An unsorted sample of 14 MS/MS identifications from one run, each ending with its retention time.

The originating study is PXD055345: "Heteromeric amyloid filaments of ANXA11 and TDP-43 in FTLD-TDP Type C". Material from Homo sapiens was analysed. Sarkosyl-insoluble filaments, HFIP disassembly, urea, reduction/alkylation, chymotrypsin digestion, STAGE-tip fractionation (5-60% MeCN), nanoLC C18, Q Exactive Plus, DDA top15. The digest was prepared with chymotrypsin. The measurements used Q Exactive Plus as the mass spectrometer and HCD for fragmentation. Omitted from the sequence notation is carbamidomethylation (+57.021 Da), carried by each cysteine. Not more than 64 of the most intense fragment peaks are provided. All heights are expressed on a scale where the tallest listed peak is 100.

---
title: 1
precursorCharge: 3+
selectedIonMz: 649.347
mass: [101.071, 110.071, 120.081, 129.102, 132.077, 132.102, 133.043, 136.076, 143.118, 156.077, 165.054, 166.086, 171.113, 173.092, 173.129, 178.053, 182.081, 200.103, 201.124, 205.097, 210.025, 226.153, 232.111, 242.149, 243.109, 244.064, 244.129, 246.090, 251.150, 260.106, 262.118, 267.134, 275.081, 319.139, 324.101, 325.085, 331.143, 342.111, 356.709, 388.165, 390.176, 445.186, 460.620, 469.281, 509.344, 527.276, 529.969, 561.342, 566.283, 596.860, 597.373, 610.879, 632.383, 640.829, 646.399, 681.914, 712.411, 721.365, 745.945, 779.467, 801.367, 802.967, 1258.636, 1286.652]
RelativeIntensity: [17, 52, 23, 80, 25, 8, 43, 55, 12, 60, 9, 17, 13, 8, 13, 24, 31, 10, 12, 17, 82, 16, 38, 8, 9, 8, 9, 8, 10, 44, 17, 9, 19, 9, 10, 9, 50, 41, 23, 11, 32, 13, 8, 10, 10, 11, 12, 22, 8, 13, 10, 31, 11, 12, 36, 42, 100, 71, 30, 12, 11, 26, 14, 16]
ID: ARQKLDPKIAVAAQNCY
Assignment confidence: firm
Other contenders: -
Peak assignments: {"101.071": "imm Q", "133.043": "imm C(cam)", "136.076": "imm Y", "182.081": "y1", "242.149": "int AVA", "324.101": "y2-H2O", "342.111": "y2", "356.709": "b6++", "469.281": "b8++", "509.344": "int PKIAV", "561.342": "b10++", "610.879": "b11++", "646.399": "b12++", "681.914": "b13++", "712.411": "b6", "745.945": "b14++", "802.967": "b15++"}
Retention time: 47.3 min

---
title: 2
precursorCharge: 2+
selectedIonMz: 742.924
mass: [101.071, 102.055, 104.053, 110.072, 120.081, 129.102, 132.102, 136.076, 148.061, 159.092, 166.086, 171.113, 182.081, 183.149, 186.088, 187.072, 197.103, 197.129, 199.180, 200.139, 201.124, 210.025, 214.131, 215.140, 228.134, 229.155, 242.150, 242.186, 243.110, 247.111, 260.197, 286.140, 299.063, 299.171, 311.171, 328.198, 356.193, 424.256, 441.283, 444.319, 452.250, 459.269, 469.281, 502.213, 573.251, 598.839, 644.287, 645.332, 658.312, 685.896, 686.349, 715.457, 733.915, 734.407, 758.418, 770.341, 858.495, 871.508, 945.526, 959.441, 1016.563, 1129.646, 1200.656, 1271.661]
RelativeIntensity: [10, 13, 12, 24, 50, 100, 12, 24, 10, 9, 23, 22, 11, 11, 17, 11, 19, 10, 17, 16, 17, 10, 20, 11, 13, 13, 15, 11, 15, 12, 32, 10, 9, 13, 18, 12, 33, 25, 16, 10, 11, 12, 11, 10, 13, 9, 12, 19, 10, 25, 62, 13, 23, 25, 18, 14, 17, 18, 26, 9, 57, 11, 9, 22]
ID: LGANIASGEEVAIKL
Assignment confidence: good
Other contenders: -
Peak assignments: {"102.055": "imm E", "132.102": "y1", "171.113": "b2", "242.150": "b3", "242.186": "y2-H2O", "243.110": "int GAN", "260.197": "y2", "299.171": "int ANI", "328.198": "a4", "356.193": "b4", "441.283": "a5", "444.319": "y4", "452.250": "b5-NH3", "469.281": "b5", "733.915": "prec-H2O++", "734.407": "prec-NH3++", "858.495": "y8", "945.526": "y9", "1016.563": "y10", "1129.646": "y11"}
Retention time: 90.8 min

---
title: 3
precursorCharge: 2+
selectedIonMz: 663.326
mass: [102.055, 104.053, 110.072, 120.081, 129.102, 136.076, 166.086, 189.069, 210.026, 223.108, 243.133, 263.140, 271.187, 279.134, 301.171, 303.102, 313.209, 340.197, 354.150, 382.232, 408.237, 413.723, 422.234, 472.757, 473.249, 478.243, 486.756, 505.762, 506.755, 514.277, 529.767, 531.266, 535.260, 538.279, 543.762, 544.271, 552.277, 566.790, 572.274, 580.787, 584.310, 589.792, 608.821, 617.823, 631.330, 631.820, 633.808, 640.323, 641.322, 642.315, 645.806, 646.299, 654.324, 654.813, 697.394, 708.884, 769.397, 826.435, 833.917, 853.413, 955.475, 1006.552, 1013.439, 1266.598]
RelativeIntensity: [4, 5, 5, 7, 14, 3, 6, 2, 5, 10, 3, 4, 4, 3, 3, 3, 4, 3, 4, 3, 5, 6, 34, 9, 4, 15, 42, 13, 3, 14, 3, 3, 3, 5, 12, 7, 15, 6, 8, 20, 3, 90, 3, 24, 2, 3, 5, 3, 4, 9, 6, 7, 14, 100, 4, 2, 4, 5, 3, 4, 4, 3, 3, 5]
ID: RRCKLEEMGF
Assignment confidence: firm
Other contenders: -
Peak assignments: {"102.055": "imm E", "104.053": "imm M", "120.081": "imm F", "166.086": "y1", "189.069": "int MG", "223.108": "y2", "243.133": "int LE", "313.209": "b2", "354.150": "y3", "413.723": "b6-NH3++", "422.234": "b6++", "478.243": "b7-NH3++", "486.756": "b7++", "543.762": "b8-NH3++", "552.277": "b8++", "572.274": "b9-NH3++", "580.787": "b9++", "584.310": "b4-NH3", "654.324": "prec-H2O++", "654.813": "prec-NH3++", "697.394": "b5-NH3", "826.435": "b6-NH3", "853.413": "y7", "955.475": "b7-NH3", "1013.439": "y8"}
Retention time: 45.4 min

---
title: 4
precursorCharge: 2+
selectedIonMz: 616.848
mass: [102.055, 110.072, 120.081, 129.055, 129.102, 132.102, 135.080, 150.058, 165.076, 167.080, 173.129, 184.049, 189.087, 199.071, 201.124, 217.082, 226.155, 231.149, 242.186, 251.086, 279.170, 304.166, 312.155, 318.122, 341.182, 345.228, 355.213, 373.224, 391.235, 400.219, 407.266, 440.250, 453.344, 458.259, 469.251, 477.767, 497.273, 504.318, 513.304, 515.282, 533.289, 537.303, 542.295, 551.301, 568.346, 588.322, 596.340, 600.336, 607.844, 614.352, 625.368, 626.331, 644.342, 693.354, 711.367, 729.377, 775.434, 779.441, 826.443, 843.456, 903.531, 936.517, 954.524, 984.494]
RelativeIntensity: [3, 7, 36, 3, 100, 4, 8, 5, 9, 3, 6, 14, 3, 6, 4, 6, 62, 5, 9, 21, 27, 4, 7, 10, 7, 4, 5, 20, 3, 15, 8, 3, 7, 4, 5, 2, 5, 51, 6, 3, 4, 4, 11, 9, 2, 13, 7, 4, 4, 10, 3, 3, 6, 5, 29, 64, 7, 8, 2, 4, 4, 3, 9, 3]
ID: ESLKGVDPKFL
Assignment confidence: firm
Other contenders: -
Peak assignments: {"102.055": "a1", "120.081": "imm F", "132.102": "y1", "173.129": "int SL-CO", "189.087": "a2", "199.071": "b2-H2O", "201.124": "int SL", "217.082": "b2", "226.155": "int PK", "242.186": "int LK", "279.170": "y2", "312.155": "b3-H2O", "341.182": "int DPK", "373.224": "int PKF", "400.219": "int KGVD", "407.266": "y3", "440.250": "b4-H2O", "458.259": "b4", "469.251": "b9-NH3++", "477.767": "b9++", "497.273": "b5-H2O", "504.318": "y4", "515.282": "b5", "542.295": "b10-H2O++", "551.301": "b10++", "596.340": "b6-H2O", "607.844": "prec-H2O++", "614.352": "b6", "711.367": "b7-H2O", "729.377": "b7", "775.434": "y7", "903.531": "y8", "936.517": "b9-H2O", "954.524": "b9"}
Retention time: 68.9 min

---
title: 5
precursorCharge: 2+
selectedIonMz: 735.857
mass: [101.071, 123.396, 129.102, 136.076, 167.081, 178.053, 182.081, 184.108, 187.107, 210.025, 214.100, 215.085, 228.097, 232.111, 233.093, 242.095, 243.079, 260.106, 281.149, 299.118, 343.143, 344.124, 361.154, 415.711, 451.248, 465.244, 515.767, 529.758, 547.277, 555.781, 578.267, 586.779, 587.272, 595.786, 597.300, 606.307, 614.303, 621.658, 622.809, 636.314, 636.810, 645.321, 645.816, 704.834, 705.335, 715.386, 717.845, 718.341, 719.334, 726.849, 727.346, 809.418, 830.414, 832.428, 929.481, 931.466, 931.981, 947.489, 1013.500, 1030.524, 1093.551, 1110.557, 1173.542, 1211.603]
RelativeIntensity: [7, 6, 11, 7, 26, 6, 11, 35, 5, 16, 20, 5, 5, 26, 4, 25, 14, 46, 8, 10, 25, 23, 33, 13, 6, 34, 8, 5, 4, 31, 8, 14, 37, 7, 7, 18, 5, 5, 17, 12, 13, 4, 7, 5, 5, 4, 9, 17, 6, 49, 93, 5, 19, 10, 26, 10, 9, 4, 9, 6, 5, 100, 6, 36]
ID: QMTPGFRKEDVY
Assignment confidence: firm
Other contenders: -
Peak assignments: {"101.071": "a1", "136.076": "imm Y", "182.081": "y1", "215.085": "int MT-H2O", "232.111": "a2", "233.093": "int MT", "242.095": "b2-H2O", "243.079": "b2-NH3", "260.106": "b2", "281.149": "y2", "343.143": "b3-H2O", "344.124": "b3-NH3", "361.154": "b3", "529.758": "b9-NH3++", "555.781": "y9++", "586.779": "b10-H2O++", "587.272": "b10-NH3++", "595.786": "b10++", "597.300": "y10-H2O++", "606.307": "y10++", "636.314": "b11-H2O++", "636.810": "b11-NH3++", "645.321": "b11++", "715.386": "int PGFRKE", "726.849": "prec-H2O++", "727.346": "prec-NH3++", "809.418": "y6", "1013.500": "y8", "1110.557": "y9", "1173.542": "b10-NH3", "1211.603": "y10"}
Retention time: 47.1 min

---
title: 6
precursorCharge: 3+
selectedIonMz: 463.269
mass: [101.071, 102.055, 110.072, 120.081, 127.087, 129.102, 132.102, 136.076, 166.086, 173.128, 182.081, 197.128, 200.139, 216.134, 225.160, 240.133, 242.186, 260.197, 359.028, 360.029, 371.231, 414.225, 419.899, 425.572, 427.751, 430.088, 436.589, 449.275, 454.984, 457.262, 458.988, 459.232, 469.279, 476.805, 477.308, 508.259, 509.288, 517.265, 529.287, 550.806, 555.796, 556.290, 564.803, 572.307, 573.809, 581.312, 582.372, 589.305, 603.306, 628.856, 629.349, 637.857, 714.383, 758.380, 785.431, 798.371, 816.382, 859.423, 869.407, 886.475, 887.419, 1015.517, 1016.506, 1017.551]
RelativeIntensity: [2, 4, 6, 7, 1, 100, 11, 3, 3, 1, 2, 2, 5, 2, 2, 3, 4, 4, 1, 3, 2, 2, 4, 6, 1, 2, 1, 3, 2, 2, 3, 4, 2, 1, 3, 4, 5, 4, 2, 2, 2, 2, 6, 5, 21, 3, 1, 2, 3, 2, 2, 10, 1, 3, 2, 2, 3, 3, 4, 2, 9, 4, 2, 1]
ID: LKETAAREASAKL
Assignment confidence: firm
Other contenders: -
Peak assignments: {"102.055": "imm E", "132.102": "y1", "225.160": "b2-NH3", "242.186": "b2", "260.197": "y2", "371.231": "b3", "425.572": "y12+++", "457.262": "prec-H2O+++", "509.288": "y10++", "529.287": "b10++", "555.796": "b11-H2O++", "556.290": "b11-NH3++", "564.803": "b11++", "573.809": "y11++", "628.856": "b12++", "629.349": "y12-NH3++", "637.857": "y12++"}
Retention time: 24.6 min

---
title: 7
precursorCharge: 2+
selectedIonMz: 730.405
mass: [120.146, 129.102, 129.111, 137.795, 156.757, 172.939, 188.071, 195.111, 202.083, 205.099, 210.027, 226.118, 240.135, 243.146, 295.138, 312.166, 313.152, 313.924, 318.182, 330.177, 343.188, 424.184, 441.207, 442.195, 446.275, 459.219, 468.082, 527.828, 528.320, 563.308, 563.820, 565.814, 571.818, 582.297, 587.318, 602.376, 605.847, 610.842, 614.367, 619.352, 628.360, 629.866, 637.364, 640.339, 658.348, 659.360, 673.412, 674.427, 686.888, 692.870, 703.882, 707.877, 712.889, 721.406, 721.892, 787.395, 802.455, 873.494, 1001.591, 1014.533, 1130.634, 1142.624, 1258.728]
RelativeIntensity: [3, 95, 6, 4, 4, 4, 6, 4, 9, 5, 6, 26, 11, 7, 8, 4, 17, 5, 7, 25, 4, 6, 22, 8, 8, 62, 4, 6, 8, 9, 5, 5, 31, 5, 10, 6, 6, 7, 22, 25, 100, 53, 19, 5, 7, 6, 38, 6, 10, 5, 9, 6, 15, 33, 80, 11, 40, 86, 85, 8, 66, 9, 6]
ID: SNKEKAEARKLW
Assignment confidence: firm
Other contenders: -
Peak assignments: {"202.083": "b2", "205.099": "y1", "243.146": "int NK", "312.166": "b3-H2O", "313.152": "b3-NH3", "318.182": "y2", "330.177": "b3", "441.207": "b4-H2O", "442.195": "b4-NH3", "446.275": "y3", "459.219": "b4", "563.308": "b10-NH3++", "565.814": "y9++", "571.818": "b10++", "587.318": "b5", "602.376": "y4", "619.352": "b11-H2O++", "628.360": "b11++", "629.866": "y10++", "640.339": "b6-H2O", "658.348": "b6", "673.412": "y5", "686.888": "y11++", "721.406": "prec-H2O++", "721.892": "prec-NH3++", "787.395": "b7", "802.455": "y6", "873.494": "y7", "1001.591": "y8", "1014.533": "b9", "1130.634": "y9", "1142.624": "b10", "1258.728": "y10"}
Retention time: 22.9 min

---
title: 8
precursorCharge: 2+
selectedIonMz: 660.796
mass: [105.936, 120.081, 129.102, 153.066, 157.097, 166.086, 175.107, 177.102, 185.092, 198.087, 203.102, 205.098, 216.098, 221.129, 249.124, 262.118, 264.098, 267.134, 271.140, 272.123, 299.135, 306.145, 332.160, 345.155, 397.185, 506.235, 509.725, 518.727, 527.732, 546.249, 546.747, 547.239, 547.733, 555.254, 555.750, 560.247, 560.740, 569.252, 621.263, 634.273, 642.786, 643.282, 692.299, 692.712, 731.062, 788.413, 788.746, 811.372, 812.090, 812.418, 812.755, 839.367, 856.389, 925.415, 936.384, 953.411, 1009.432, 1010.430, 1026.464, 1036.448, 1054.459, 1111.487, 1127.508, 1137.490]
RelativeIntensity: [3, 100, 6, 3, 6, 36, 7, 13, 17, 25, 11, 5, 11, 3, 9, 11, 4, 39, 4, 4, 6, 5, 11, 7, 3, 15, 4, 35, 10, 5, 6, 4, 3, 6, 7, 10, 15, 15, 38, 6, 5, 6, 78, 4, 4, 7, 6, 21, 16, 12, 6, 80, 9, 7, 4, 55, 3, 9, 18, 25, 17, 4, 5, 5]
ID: RFSDDAFNTTF
Assignment confidence: firm
Other contenders: -
Peak assignments: {"120.081": "imm F", "166.086": "y1", "175.107": "int TT-CO", "185.092": "int TT-H2O", "198.087": "int NT-H2O", "203.102": "int TT", "216.098": "int NT", "249.124": "y2-H2O", "262.118": "int FN", "267.134": "y2", "506.235": "b4", "518.727": "b9-H2O++", "527.732": "b9++", "569.252": "b10-H2O++", "621.263": "b5", "692.299": "b6", "811.372": "a7", "839.367": "b7", "925.415": "a8", "936.384": "b8-NH3", "953.411": "b8", "1026.464": "a9", "1036.448": "b9-H2O", "1054.459": "b9", "1137.490": "b10-H2O"}
Retention time: 81.0 min

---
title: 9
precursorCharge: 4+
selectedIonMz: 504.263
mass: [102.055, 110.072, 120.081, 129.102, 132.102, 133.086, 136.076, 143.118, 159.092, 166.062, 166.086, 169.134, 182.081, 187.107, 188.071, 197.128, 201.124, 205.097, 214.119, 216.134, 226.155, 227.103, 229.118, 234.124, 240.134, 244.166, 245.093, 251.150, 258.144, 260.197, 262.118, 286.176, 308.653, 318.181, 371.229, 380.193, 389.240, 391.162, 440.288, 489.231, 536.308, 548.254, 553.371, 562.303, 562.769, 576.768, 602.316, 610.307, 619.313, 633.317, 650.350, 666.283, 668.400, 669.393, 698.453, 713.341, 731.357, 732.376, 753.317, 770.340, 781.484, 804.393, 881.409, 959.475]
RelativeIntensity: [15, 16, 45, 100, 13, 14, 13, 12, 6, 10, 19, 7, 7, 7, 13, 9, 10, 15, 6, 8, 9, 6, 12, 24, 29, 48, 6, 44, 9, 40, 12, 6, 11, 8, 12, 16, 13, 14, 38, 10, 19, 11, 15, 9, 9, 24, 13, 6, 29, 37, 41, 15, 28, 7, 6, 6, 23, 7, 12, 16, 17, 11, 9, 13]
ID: LHEGNDSKVDGLVNFEKL
Assignment confidence: firm
Other contenders: -
Peak assignments: {"102.055": "imm E", "110.072": "imm H", "120.081": "imm F", "132.102": "y1", "251.150": "b2", "260.197": "y2", "371.229": "y3-H2O", "380.193": "b3", "389.240": "y3", "391.162": "int NFE", "536.308": "y4", "548.254": "b10++", "576.768": "b11++", "650.350": "y5", "666.283": "b6", "731.357": "b14-NH3++", "753.317": "b7", "804.393": "b15-H2O++", "881.409": "b8"}
Retention time: 80.5 min

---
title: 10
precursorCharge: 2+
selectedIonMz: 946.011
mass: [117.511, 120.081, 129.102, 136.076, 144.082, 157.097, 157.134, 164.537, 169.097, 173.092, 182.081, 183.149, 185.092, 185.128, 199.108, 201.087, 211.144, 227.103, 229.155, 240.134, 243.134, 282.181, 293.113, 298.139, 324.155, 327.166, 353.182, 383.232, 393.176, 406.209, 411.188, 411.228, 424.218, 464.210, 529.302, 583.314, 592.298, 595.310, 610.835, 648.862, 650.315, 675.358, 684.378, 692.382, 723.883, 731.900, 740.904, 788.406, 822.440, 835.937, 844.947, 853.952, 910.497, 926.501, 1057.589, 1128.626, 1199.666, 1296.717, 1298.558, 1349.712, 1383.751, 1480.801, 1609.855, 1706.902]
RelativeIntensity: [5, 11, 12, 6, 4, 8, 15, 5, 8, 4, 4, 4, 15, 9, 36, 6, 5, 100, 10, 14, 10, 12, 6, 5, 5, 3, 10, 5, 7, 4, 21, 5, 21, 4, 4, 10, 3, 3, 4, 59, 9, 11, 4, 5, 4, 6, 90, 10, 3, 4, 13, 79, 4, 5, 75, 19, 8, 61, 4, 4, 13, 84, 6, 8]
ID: ALPEPSPAAPTLRSELEL
Assignment confidence: firm
Other contenders: -
Peak assignments: {"157.097": "int PS-CO", "157.134": "a2", "169.097": "int PA", "183.149": "int LP-CO", "185.092": "int PS", "185.128": "b2", "199.108": "int PT", "211.144": "int LP", "227.103": "int PE", "240.134": "int PAA", "243.134": "y2-H2O", "282.181": "b3", "324.155": "int PEP", "327.166": "int SPAA", "353.182": "int PSPA", "383.232": "a4", "411.188": "int PEPS", "411.228": "b4", "424.218": "int PSPAA", "529.302": "y9++", "595.310": "b6", "648.862": "y12++", "692.382": "y13++", "731.900": "y14-H2O++", "740.904": "y14++", "844.947": "y16-H2O++", "853.952": "y16++", "910.497": "y17++", "1057.589": "y9", "1128.626": "y10", "1199.666": "y11", "1296.717": "y12", "1383.751": "y13", "1480.801": "y14", "1609.855": "y15", "1706.902": "y16"}
Retention time: 93.1 min

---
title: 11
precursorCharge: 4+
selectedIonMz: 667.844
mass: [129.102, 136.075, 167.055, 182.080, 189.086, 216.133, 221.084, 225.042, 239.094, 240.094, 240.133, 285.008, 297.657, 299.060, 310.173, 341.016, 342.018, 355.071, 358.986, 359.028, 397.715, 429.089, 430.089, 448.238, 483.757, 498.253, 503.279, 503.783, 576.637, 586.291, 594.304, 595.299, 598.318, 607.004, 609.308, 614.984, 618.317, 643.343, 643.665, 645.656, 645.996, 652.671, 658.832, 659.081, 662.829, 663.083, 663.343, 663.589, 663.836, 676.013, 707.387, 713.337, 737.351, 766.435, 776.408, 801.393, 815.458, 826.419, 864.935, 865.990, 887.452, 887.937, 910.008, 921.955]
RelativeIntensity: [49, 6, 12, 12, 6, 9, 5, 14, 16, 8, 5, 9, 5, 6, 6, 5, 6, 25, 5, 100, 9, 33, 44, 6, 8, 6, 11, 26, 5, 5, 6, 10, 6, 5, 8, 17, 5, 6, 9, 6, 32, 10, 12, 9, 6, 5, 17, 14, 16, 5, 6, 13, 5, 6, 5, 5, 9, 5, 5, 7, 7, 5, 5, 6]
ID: KRHGDLSTATKSKTSEDISQTSKY
Assignment confidence: firm
Other contenders: -
Peak assignments: {"136.075": "imm Y", "182.080": "y1", "297.657": "b5++", "310.173": "y2", "397.715": "b7++", "448.238": "b8++", "483.757": "b9++", "498.253": "y4", "576.637": "b16+++", "594.304": "b5", "598.318": "b11++", "614.984": "b17+++", "652.671": "b18+++", "663.343": "prec-H2O++++", "663.589": "prec-NH3++++", "663.836": "prec-NH3++++ 13C", "707.387": "b6", "713.337": "y6", "737.351": "y13++", "776.408": "b7-H2O", "801.393": "y14++", "826.419": "y7", "887.452": "y16++", "921.955": "b17++"}
Retention time: 23.3 min

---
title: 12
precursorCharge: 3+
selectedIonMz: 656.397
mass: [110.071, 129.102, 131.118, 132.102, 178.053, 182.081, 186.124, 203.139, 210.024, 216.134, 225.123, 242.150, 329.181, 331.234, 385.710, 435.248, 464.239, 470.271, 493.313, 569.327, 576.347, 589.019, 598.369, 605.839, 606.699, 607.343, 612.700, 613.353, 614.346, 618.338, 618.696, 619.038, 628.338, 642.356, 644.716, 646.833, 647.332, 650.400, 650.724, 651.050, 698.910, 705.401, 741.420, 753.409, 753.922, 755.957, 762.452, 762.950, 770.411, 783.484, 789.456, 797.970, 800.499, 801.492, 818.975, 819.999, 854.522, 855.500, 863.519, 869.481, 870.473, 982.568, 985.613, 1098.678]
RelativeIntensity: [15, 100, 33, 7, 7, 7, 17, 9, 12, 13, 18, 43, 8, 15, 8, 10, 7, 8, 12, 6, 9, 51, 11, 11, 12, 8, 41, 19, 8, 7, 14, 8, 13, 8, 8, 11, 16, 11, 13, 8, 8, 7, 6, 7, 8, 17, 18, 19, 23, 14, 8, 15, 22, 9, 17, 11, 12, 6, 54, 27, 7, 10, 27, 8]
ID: LQSKNAGAVIGKGGKNIKAL
Assignment confidence: firm
Other contenders: -
Peak assignments: {"132.102": "y1", "186.124": "int GK", "203.139": "y2", "216.134": "int SK", "225.123": "b2-NH3", "242.150": "b2", "329.181": "b3", "331.234": "y3", "385.710": "b8++", "435.248": "b9++", "493.313": "y10++", "642.356": "b6", "650.400": "prec-H2O+++", "650.724": "prec-NH3+++", "753.922": "b16-NH3++", "755.957": "y16++", "770.411": "b8", "800.499": "y8", "818.975": "b17++", "819.999": "y17++", "854.522": "y18-H2O++", "863.519": "y18++", "869.481": "b9", "982.568": "b10", "985.613": "y10"}
Retention time: 37.4 min

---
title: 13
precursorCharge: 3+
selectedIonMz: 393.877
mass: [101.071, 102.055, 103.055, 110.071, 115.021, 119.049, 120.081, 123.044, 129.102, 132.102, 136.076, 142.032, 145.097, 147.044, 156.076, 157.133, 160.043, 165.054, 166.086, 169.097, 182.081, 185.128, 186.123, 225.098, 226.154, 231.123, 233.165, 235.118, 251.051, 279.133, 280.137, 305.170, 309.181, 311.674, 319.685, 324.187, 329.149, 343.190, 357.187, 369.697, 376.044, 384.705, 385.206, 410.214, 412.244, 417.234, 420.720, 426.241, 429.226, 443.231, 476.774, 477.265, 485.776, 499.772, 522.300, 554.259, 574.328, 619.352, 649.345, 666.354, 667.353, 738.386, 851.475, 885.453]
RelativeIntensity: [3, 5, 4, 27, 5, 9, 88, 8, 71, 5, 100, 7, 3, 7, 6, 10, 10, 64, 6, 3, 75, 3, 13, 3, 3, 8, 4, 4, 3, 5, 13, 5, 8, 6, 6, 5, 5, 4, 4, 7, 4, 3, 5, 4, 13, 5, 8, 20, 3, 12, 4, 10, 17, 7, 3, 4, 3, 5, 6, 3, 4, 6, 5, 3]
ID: GKHSKEALFY
Assignment confidence: firm
Other contenders: -
Peak assignments: {"102.055": "imm E", "110.071": "imm H", "120.081": "imm F", "136.076": "imm Y", "157.133": "int AL-CO", "169.097": "b2-NH3", "182.081": "y1", "185.128": "int AL", "186.123": "b2", "225.098": "int HS", "305.170": "b3-H2O", "329.149": "y2", "369.697": "b7++", "410.214": "b4", "417.234": "b8-H2O++", "426.241": "b8++", "429.226": "y7++", "499.772": "b9++", "649.345": "b6-H2O", "667.353": "b6", "738.386": "b7", "851.475": "b8"}
Retention time: 33.6 min

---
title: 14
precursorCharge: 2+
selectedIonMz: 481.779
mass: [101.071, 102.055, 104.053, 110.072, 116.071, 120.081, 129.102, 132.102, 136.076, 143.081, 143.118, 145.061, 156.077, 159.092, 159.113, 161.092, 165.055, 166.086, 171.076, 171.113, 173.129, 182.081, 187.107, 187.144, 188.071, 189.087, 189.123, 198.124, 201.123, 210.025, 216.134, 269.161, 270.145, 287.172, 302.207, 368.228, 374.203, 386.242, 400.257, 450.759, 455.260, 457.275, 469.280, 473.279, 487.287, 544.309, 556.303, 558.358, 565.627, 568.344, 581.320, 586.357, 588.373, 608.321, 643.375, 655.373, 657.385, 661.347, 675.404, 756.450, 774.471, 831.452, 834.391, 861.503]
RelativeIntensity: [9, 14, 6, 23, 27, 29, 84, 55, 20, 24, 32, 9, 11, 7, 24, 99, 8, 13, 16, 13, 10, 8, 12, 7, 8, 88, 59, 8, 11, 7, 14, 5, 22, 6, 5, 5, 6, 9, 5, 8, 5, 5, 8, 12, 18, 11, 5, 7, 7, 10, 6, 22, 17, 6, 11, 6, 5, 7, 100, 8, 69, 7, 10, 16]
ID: TSVSKASLGL
Assignment confidence: firm
Other contenders: -
Peak assignments: {"132.102": "y1", "159.113": "int SV-CO", "161.092": "a2", "171.076": "b2-H2O", "171.113": "y2-H2O", "173.129": "int SL-CO", "187.107": "int SV", "189.087": "b2", "189.123": "y2", "198.124": "int SK-H2O", "201.123": "int SL", "216.134": "int SK", "269.161": "int SKA-H2O", "270.145": "b3-H2O", "287.172": "int SKA", "302.207": "y3", "374.203": "int SKAS", "386.242": "int VSKA", "400.257": "int KASL", "556.303": "b6-H2O", "588.373": "y6", "661.347": "b7", "675.404": "y7", "774.471": "y8", "831.452": "b9", "861.503": "y9"}
Retention time: 51.2 min